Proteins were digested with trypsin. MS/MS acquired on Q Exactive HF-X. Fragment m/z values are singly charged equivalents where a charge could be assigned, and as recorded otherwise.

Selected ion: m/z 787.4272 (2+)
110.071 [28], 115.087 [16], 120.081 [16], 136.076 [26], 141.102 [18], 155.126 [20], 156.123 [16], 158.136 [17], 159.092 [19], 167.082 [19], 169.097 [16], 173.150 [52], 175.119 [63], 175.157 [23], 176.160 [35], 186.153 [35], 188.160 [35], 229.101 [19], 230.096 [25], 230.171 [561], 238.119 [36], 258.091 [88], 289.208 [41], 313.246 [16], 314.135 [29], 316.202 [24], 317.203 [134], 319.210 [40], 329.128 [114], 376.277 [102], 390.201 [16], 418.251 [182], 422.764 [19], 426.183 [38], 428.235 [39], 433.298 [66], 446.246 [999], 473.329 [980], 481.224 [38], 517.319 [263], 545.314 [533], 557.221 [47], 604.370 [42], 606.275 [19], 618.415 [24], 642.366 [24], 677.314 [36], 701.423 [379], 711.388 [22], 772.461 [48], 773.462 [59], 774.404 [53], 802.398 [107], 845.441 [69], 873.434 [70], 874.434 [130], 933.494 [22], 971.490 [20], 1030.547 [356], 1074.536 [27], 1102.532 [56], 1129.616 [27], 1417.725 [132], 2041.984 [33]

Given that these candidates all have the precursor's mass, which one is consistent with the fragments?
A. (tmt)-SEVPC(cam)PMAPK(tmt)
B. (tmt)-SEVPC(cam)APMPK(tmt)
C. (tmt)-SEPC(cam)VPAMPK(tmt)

The answer is (tmt)-SEVPC(cam)APMPK(tmt), option B. The number of matched b and y ions is 8 for A, 11 for B and 7 for C.

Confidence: 99%
Fragment assignments: 376.277 y1; 473.329 y2; 604.370 y3; 701.423 y4; 772.461 y5; 317.203 b1; 446.246 b2; 545.314 b3; 642.366 b4; 802.398 b5; 873.434 b6; 428.235 b2-18; 289.208 a1; 418.251 a2; 517.319 a3; 774.404 a5; 845.441 a6; 141.102 internal AP-28; 169.097 internal AP; 229.101 internal PM; 230.096 internal PC(cam)-28; 258.091 internal PC(cam); 329.128 internal PC(cam)A; 426.183 internal PC(cam)AP; 557.221 internal PC(cam)APM; 230.171 whole tag